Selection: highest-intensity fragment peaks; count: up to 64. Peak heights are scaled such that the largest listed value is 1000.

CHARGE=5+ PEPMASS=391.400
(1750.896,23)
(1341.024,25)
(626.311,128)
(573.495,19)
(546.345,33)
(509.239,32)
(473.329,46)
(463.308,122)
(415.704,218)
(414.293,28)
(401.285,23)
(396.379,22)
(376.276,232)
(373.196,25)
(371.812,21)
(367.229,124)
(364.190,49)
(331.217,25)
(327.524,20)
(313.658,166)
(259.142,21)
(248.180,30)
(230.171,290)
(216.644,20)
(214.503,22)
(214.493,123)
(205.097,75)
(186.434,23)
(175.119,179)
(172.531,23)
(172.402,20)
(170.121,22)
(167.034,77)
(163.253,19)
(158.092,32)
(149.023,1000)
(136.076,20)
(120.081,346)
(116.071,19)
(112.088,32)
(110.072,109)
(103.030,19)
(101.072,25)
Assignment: (tmt)-HSGDFGADAQGAM(ox)SK(tmt) (0.90)
Formula: C76[13C]8H131N21[15N]2O28S
Monoisotopic mass: 1951.9464 Da
Cleavages seen: 5 of 14
Source protein: Myoglobin (Mb, P04247)
Position in protein: 120-134
Organism: Mus musculus
Residues the ladder does not order: S2-D4, F5-G6, A7-M13
Explained peaks:
120.081	immonium F
230.171	tag ion
376.276	y1
415.704	b6^2
313.658	b4^2
626.311	b4
367.229	b1
463.308	y2
110.072	immonium H
546.345	y3-64
101.072	immonium Q

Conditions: The sample is from Mus musculus. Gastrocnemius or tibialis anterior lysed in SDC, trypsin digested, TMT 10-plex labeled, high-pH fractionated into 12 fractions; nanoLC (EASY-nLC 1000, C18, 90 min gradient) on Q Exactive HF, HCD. The sample: material: skeletal muscle. The proteins underwent trypsin digestion. The peptides were measured on Q Exactive HF.